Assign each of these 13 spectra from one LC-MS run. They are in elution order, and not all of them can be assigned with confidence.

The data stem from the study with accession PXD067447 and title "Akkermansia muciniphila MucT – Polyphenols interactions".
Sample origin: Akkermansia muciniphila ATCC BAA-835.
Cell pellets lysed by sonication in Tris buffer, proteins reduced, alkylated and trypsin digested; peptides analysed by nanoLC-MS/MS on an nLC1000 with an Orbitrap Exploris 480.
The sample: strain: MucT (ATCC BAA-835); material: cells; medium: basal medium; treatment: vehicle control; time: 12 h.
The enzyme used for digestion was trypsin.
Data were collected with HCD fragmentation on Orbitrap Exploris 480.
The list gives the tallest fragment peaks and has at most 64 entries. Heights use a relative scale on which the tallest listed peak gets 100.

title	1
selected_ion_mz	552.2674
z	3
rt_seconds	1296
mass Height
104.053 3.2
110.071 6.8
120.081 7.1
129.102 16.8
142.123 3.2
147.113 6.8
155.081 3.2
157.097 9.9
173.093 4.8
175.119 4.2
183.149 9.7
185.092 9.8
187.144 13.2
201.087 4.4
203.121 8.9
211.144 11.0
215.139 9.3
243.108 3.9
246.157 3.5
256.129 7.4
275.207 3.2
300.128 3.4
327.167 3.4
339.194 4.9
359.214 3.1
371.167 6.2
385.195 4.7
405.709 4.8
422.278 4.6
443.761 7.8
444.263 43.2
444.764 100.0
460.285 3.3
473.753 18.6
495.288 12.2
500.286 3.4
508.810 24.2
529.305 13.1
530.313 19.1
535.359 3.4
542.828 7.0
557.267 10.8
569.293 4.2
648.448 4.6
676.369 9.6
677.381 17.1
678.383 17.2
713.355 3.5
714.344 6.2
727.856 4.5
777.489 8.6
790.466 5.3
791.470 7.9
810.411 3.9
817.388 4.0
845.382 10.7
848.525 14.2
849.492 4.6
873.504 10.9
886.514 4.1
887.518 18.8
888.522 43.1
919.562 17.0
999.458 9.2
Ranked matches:
  AELDREMPGVSVAGHS 90%
Modified residues: none
Calculated mass: 1653.7781 Da
Matched intensity: 13%
Cleavages seen: 9 of 15
Protein: Sodium/hydrogen exchanger (Amuc_0711, B2UQ13)
Location: 566-581
Peak annotations:
m/z 104.05: imm M
m/z 110.07: imm H
m/z 173.09: a2
m/z 201.09: b2
m/z 243.11: y2
m/z 300.13: y3
m/z 371.17: y4
m/z 405.71: y9++
m/z 557.27: y6
m/z 713.36: y8
m/z 714.34: b6
m/z 727.86: y14++
m/z 810.41: y9
m/z 817.39: a7
m/z 845.38: b7
m/z 999.46: b9
Probable co-eluting peptide: SPAAEIIFKK, charge 2, m/z 552.33; its peaks: y1 147.11, b2 185.09, b3 256.13, y2 275.21, b4 327.17, y3 422.28, y4 535.36, b6 569.29, y5 648.45, y6 777.49, y7 848.53, y8 919.56

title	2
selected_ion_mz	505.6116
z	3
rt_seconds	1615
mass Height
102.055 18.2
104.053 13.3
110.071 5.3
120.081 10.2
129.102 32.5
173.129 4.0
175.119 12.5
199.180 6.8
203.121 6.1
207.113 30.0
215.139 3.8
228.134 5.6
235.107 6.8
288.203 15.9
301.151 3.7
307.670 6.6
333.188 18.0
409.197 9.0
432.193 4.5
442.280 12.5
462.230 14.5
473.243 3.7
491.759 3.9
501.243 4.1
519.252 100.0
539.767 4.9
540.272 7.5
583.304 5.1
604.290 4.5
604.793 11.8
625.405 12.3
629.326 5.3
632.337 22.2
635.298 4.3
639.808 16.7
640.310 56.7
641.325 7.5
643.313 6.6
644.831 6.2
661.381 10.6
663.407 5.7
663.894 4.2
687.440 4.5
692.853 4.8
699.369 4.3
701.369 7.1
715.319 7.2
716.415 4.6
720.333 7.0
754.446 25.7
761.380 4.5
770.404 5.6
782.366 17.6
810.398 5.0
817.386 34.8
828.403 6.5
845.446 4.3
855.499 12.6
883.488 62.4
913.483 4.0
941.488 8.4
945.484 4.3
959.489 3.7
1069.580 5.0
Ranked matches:
  LLRIEEELGESAR 99%
Modified residues: none
Calculated mass: 1513.8100 Da
Matched intensity: 44%
Cleavages seen: 9 of 12
Protein: Enolase (eno, B2UQE2)
Location: 409-421
Peak annotations:
m/z 102.06: imm E
m/z 175.12: y1
m/z 199.18: a2
m/z 307.67: y6-H2O++
m/z 333.19: y3
m/z 462.23: y4
m/z 501.24: y5-H2O
m/z 519.25: y5
m/z 583.30: b10-NH3++
m/z 625.41: b5
m/z 632.34: y6
m/z 644.83: y11++
m/z 692.85: y12-NH3++
m/z 701.37: y12++
m/z 754.45: b6
m/z 761.38: y7
m/z 855.50: a7
m/z 883.49: b7

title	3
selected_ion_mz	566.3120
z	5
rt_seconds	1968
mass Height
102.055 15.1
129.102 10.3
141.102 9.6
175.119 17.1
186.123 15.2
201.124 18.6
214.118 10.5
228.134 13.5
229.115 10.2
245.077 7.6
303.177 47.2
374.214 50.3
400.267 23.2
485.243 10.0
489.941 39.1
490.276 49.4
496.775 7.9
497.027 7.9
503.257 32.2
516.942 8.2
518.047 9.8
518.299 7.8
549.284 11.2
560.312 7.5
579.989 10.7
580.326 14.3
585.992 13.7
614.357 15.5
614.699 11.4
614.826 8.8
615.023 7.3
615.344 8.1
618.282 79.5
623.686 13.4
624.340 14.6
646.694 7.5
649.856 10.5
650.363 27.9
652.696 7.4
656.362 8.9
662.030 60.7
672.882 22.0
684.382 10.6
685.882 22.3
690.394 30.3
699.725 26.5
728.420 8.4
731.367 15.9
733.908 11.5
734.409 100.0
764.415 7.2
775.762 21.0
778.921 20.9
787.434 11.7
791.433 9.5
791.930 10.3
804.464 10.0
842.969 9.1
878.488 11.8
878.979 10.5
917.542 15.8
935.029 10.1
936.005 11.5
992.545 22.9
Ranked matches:
  LSHRYLTGRFLPDKAIDILDEAGAR 99%
Modified residues: none
Calculated mass: 2826.5141 Da
Matched intensity: 44%
Cleavages seen: 13 of 24
Protein: ATPase AAA-2 domain protein (Amuc_0059, B2ULB6)
Location: 406-430
Peak annotations:
m/z 102.06: imm E
m/z 175.12: y1
m/z 201.12: b2
m/z 245.08: int(DE)
m/z 303.18: y3
m/z 374.21: y4
m/z 485.24: y5-H2O
m/z 503.26: y5
m/z 585.99: b15+++
m/z 618.28: y6
m/z 623.69: b16+++
m/z 662.03: b17+++
m/z 672.88: b11++
m/z 699.73: b18+++
m/z 731.37: y7
m/z 775.76: b20+++
m/z 778.92: b13++
m/z 842.97: b14++
m/z 878.49: b15++
m/z 935.03: b16++
m/z 992.55: b17++

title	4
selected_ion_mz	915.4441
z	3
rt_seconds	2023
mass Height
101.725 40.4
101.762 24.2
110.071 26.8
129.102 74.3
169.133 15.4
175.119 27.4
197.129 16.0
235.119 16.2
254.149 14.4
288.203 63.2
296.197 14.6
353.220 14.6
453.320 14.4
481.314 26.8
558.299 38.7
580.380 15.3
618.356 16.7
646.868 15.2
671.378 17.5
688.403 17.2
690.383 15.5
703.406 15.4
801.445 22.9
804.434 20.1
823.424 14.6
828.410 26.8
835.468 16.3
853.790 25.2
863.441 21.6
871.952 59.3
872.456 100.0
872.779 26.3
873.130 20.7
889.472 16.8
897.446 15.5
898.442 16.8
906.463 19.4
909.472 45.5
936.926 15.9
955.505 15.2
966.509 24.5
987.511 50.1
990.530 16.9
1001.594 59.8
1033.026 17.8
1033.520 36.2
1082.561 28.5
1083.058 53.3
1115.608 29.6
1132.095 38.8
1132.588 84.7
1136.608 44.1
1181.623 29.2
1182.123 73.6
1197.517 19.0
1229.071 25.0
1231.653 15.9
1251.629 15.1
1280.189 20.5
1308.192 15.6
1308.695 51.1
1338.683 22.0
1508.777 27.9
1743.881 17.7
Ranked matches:
  EFRPSSASYGDSMTLKDAGILDDLR 90%
Modified residues: none
Calculated mass: 2743.3123 Da
Matched intensity: 14%
Cleavages seen: 7 of 24
Protein: LUD domain-containing protein (Amuc_1287, B2URM7)
Location: 40-64
Peak annotations:
m/z 175.12: y1
m/z 288.20: y2
m/z 801.45: y7
m/z 936.93: b17++
m/z 987.51: y9
m/z 1115.61: y10
m/z 1197.52: b11
m/z 1229.07: b23++
Probable co-eluting peptide: KGPVVVVANHPHGLSDGIMFGELLTR, charge 3, m/z 915.16; its peaks: b5 481.31, b6 580.38, y6 688.40, y7 835.47, y8 966.51, b10 1001.59, y10 1136.61, y14 1508.78

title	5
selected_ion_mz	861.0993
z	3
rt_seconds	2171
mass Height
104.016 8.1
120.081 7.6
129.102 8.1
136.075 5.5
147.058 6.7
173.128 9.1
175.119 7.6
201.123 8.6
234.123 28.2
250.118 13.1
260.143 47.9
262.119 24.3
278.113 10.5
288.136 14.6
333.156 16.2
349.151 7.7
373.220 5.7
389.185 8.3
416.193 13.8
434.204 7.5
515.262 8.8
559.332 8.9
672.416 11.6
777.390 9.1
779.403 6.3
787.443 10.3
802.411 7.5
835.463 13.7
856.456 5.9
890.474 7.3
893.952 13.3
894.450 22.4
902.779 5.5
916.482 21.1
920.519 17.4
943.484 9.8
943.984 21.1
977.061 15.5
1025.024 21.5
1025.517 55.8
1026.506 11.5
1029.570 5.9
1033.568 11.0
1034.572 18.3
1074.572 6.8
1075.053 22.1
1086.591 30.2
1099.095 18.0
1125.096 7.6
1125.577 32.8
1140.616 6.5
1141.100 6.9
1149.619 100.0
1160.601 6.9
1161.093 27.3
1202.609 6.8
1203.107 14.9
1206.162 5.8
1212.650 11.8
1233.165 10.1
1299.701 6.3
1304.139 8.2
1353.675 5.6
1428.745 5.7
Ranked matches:
  NFATVYVTENMVGHKLGEFAPTR 99%
Modified residues: none
Calculated mass: 2580.2795 Da
Matched intensity: 28%
Cleavages seen: 11 of 22
Protein: Small ribosomal subunit protein uS19 (rpsS, B2UMT6)
Location: 56-78
Peak annotations:
m/z 120.08: imm F
m/z 136.08: imm Y
m/z 175.12: y1
m/z 234.12: a2
m/z 262.12: b2
m/z 288.14: int(MVG)
m/z 333.16: b3
m/z 373.22: y3
m/z 416.19: b4-H2O
m/z 434.20: b4
m/z 515.26: b5-H2O
m/z 777.39: y7
m/z 890.47: y8
m/z 893.95: y16++
m/z 894.45: b16-NH3++
m/z 943.48: y17++
m/z 943.98: y17++ isotope
m/z 1025.02: y18++
m/z 1160.60: y21++
m/z 1212.65: y11

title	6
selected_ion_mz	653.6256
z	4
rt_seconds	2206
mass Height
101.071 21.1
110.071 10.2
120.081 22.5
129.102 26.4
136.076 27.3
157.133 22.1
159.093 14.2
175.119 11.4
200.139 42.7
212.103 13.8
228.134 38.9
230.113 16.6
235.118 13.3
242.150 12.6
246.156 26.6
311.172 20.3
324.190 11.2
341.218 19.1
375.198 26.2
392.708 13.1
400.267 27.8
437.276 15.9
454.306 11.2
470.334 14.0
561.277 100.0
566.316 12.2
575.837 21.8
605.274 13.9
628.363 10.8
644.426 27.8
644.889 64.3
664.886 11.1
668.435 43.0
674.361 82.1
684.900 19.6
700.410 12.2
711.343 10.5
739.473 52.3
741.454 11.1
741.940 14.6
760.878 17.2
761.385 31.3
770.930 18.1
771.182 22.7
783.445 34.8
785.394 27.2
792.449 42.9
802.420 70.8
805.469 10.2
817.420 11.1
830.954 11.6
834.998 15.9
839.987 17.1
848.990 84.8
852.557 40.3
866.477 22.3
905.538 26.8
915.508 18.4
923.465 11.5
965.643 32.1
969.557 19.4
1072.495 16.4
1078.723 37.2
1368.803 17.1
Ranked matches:
  AASVPLDKKHPLAPGTLLQLWEAR 80%
  AASVPLDKKHPLAPGTLLQIWEAR 10%
The I/L forms fit the peaks equally well.
Peak annotations (top candidate):
m/z 101.07: imm Q
m/z 110.07: imm H
m/z 159.09: imm W
m/z 175.12: y1
m/z 212.10: b3-H2O
m/z 230.11: b3
m/z 235.12: int(HP)
m/z 242.15: int(LQ)
m/z 246.16: y2
m/z 311.17: b4-H2O
m/z 375.20: y3
m/z 392.71: y6-H2O++
m/z 561.28: y4
m/z 664.89: b13++
m/z 674.36: y5
m/z 783.45: b16-H2O++
m/z 785.39: y6-NH3
m/z 792.45: b16++
m/z 802.42: y6
m/z 839.99: b17-H2O++
m/z 848.99: b17++
m/z 905.54: b18++
m/z 915.51: y7
m/z 969.56: b19++

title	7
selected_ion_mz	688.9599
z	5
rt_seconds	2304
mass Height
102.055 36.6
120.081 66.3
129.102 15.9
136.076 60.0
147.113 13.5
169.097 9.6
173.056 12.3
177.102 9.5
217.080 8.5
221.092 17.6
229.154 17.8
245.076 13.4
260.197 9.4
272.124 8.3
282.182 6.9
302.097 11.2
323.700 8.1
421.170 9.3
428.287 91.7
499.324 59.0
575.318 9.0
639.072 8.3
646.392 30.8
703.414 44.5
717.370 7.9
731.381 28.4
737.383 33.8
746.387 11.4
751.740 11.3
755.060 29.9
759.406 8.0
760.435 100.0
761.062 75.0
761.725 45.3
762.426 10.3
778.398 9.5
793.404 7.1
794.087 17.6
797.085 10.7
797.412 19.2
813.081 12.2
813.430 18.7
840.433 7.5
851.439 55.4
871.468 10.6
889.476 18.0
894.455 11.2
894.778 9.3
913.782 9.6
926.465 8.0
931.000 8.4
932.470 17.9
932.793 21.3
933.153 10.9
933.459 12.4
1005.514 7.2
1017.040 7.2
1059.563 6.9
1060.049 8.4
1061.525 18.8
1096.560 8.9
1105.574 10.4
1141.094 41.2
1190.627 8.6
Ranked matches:
  YGAEVFHALKDVLHDRGLSTAVGDEGGFAPALK 90%
Modified residues: none
Calculated mass: 3439.7525 Da
Matched intensity: 71%
Cleavages seen: 13 of 32
Protein: Enolase (eno, A0AAX0WI26)
Location: 183-215
Peak annotations:
m/z 102.06: imm E
m/z 120.08: imm F
m/z 129.10: y1-H2O
m/z 136.08: imm Y
m/z 147.11: y1
m/z 169.10: int(AP)
m/z 173.06: int(GD)
m/z 217.08: int(DE-CO)
m/z 221.09: b2
m/z 245.08: int(DE)
m/z 260.20: y2
m/z 272.12: int(VGD)
m/z 282.18: int(PAL)
m/z 302.10: int(GDE)
m/z 323.70: y6++
m/z 421.17: b4
m/z 428.29: y4
m/z 499.32: y5
m/z 646.39: y6
m/z 703.41: y7
m/z 737.38: b20+++
m/z 760.44: y8
m/z 761.06: b21+++
m/z 794.09: b22+++
m/z 851.44: b24+++
m/z 871.47: y9-H2O
m/z 889.48: y9
m/z 894.46: b25+++
m/z 932.47: b27+++
m/z 1061.53: y11
m/z 1096.56: b20-H2O++
m/z 1105.57: b20++
m/z 1141.09: b21++
m/z 1190.63: b22++

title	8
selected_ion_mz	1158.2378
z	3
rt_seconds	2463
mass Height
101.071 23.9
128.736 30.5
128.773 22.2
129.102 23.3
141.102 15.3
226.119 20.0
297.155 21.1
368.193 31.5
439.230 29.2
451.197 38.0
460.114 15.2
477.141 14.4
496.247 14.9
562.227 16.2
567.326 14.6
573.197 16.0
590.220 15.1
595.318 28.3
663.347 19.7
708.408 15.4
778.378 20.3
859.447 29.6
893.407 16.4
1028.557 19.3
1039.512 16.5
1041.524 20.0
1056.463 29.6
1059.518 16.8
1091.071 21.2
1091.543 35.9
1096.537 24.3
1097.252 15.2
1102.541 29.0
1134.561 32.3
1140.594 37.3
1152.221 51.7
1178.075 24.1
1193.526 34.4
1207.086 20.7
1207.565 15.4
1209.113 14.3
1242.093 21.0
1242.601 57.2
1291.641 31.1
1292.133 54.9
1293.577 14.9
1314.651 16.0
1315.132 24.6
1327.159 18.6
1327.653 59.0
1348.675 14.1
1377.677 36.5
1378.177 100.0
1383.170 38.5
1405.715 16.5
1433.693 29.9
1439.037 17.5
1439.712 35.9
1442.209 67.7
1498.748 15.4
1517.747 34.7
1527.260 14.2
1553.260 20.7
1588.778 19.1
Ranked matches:
  APQAAGVIHTDFERGFIAAEVVHYDDLVSCGGK 90%
Modified residues: none
Calculated mass: 3471.6881 Da
Matched intensity: 42%
Cleavages seen: 15 of 32
Protein: Ribosome-binding ATPase YchF (ychF, B2UNH1)
Location: 311-343
Peak annotations:
m/z 101.07: imm Q
m/z 129.10: y1-H2O
m/z 141.10: a2
m/z 297.16: b3
m/z 368.19: b4
m/z 439.23: b5
m/z 451.20: y5
m/z 496.25: b6
m/z 567.33: a7
m/z 595.32: b7
m/z 663.35: y7
m/z 708.41: b8
m/z 778.38: y8
m/z 893.41: y9
m/z 1041.52: b20++
m/z 1056.46: y10
m/z 1059.52: y20-H2O++
m/z 1091.07: b21++
m/z 1134.56: y32+++
m/z 1140.59: b22++
m/z 1152.22: p-H2O+++
m/z 1193.53: y11
m/z 1209.11: b23++
m/z 1383.17: y25++
m/z 1439.71: y26++
m/z 1517.75: y28++
m/z 1553.26: y29++
m/z 1588.78: y30++

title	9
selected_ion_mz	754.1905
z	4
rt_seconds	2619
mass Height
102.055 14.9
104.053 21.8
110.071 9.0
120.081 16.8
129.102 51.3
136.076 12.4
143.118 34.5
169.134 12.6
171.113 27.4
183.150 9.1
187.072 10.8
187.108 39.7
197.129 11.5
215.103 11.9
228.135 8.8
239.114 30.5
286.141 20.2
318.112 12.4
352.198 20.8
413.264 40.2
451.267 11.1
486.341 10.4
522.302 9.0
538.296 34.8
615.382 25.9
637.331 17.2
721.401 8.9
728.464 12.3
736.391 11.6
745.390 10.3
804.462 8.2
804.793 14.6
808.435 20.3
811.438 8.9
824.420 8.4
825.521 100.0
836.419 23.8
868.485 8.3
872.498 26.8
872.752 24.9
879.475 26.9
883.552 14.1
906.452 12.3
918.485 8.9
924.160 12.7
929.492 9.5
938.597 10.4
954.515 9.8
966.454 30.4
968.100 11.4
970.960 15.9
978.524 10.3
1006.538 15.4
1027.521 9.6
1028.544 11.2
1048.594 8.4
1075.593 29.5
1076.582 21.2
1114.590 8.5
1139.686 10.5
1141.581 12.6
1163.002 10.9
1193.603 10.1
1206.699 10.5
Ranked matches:
  THLVADVDDINIDVKKVSILPLEVIVR 99%
Modified residues: none
Calculated mass: 3012.7223 Da
Matched intensity: 34%
Cleavages seen: 13 of 26
Protein: Phosphoribosylaminoimidazole-succinocarboxamide synthase (purC, B2UP00)
Location: 65-91
Peak annotations:
m/z 102.06: imm E
m/z 110.07: imm H
m/z 239.11: b2
m/z 286.14: int(VAD)
m/z 352.20: b3
m/z 413.26: y7++
m/z 451.27: b4
m/z 486.34: y4
m/z 522.30: b5
m/z 615.38: y5
m/z 637.33: b6
m/z 728.46: y6
m/z 736.39: b7
m/z 825.52: y7
m/z 938.60: y8
m/z 966.45: b9
m/z 968.10: y17++

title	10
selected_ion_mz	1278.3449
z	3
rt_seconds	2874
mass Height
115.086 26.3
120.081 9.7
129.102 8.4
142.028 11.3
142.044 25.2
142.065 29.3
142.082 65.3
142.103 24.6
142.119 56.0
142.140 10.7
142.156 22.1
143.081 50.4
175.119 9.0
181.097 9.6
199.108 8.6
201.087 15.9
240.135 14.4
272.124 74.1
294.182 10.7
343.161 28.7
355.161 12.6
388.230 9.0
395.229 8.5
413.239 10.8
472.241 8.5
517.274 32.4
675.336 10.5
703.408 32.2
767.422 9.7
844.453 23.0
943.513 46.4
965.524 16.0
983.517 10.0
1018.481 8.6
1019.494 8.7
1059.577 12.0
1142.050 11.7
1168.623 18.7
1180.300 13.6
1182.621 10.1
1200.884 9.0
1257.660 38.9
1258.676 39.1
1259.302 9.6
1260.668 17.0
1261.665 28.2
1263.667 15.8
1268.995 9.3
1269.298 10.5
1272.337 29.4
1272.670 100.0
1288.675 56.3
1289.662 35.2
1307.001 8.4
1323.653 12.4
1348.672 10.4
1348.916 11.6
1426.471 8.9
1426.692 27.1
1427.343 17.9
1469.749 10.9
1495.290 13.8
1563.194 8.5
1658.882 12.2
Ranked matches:
  ITDAAIVAAATLSDRYISDRFLPDKAVDLVDEAAAR 90%
Modified residues: none
Calculated mass: 3832.0007 Da
Matched intensity: 37%
Cleavages seen: 10 of 35
Protein: Chaperone protein ClpB (clpB, B2UQD4)
Location: 364-399
Peak annotations:
m/z 120.08: imm F
m/z 175.12: y1
m/z 272.12: int(EAA)
m/z 343.16: int(EAAA)
m/z 388.23: y4
m/z 472.24: b5
m/z 517.27: y5
m/z 844.45: y8
m/z 943.51: y17++
m/z 1168.62: y33+++
m/z 1182.62: b22++
m/z 1260.67: y22++
m/z 1272.34: p-H2O+++
m/z 1272.67: p-NH3+++
m/z 1288.68: b24++
m/z 1469.75: y14
m/z 1495.29: b28++
m/z 1658.88: b31++

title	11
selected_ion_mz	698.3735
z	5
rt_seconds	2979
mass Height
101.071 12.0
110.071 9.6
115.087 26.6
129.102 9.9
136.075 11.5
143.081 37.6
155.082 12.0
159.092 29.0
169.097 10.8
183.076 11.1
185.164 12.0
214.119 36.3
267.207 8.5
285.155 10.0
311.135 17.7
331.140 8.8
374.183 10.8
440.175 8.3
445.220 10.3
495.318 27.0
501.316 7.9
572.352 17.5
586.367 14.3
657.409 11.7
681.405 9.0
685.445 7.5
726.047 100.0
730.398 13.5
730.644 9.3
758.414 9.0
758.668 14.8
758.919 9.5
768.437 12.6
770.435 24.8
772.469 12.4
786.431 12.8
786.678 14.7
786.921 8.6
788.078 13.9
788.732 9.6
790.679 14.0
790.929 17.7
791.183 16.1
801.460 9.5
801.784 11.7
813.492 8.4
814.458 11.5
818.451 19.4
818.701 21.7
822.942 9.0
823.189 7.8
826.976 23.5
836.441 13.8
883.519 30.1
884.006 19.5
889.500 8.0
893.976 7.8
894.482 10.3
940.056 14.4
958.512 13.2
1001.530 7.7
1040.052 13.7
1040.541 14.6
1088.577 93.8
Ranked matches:
  EAQELNHTYVGTEHLLLGLIRDGDGVAGQILR 90%
Modified residues: none
Calculated mass: 3486.8219 Da
Matched intensity: 23%
Cleavages seen: 10 of 31
Protein: ATPase AAA-2 domain protein (Amuc_0059, B2ULB6)
Location: 94-125
Peak annotations:
m/z 101.07: imm Q
m/z 110.07: imm H
m/z 136.08: imm Y
m/z 183.08: b2-H2O
m/z 311.14: b3-H2O
m/z 440.18: b4-H2O
m/z 586.37: y5
m/z 657.41: y6
m/z 768.44: y22+++
m/z 770.44: y15++
m/z 801.46: y23+++
m/z 813.49: y8
m/z 818.45: y16-NH3++
m/z 826.98: y16++
m/z 883.52: y17++
m/z 889.50: y25+++
m/z 940.06: y18++
Probable co-eluting peptide: AAAASGWPYEDLCEKIAELSLATPRK, charge 4, m/z 698.36; its peaks: b2 143.08, b3 214.12, b4 285.16, y4 501.32, y5 572.35, y7 772.47

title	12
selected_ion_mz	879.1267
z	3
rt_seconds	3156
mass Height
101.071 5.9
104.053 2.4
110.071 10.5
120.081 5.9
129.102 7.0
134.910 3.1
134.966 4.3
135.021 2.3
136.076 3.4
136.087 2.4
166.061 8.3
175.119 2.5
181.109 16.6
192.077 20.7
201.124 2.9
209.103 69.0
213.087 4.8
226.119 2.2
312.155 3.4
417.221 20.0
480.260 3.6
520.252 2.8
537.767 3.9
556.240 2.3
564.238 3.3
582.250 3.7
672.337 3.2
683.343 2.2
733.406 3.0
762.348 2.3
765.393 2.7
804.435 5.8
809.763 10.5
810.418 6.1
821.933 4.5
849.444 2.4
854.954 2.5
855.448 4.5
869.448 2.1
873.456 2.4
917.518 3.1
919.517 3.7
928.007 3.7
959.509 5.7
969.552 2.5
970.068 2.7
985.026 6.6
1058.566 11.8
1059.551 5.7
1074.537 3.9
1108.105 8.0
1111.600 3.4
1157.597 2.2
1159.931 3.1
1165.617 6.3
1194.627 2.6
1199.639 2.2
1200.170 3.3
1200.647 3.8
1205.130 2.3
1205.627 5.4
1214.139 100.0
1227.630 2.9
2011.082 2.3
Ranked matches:
  AHPDVFNVLLQVLDDGRITDGQGR 99%
Modified residues: none
Calculated mass: 2634.3514 Da
Matched intensity: 71%
Cleavages seen: 13 of 23
Protein: Chaperone protein ClpB (clpB, B2UQD4)
Location: 685-708
Peak annotations:
m/z 101.07: imm Q
m/z 110.07: imm H
m/z 120.08: imm F
m/z 175.12: y1
m/z 181.11: a2
m/z 209.10: b2
m/z 213.09: int(PD)
m/z 312.16: int(PDV)
m/z 417.22: y4
m/z 480.26: y9++
m/z 520.25: b5
m/z 537.77: y10++
m/z 672.34: int(PDVFNV)
m/z 765.39: y14++
m/z 809.76: y22+++
m/z 821.93: y15++
m/z 855.45: y23+++
m/z 873.46: p-NH3+++
m/z 928.01: y17++
m/z 959.51: y9
m/z 985.03: y18++
m/z 1058.57: y19++
m/z 1074.54: y10
m/z 1108.11: y20++
m/z 1165.62: y21++
m/z 1205.13: y22-H2O++
m/z 1205.63: y22-NH3++
m/z 1214.14: y22++

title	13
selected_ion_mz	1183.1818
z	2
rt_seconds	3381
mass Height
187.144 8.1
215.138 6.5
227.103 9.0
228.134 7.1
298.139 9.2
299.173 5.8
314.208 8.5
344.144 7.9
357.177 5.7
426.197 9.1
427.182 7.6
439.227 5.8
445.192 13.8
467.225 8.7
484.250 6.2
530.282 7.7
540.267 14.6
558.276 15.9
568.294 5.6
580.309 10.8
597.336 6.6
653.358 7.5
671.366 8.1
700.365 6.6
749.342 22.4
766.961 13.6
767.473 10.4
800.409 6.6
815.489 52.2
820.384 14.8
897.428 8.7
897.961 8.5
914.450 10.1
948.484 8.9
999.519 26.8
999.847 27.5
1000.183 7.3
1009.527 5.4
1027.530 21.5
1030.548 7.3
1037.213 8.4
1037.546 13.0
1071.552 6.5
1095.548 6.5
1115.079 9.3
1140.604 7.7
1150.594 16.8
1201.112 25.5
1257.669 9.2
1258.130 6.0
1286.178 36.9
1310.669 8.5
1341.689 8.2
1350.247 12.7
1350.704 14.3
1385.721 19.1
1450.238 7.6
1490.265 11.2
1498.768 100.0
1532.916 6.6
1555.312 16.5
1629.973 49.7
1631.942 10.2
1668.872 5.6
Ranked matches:
  SLIYSTAPPPALAAAALAAVEVIR 60%
Peak annotations:
m/z 314.21: b3
m/z 766.96: y16++
m/z 815.49: y17++
m/z 1009.53: b10-H2O
m/z 1532.92: y16
m/z 1629.97: y17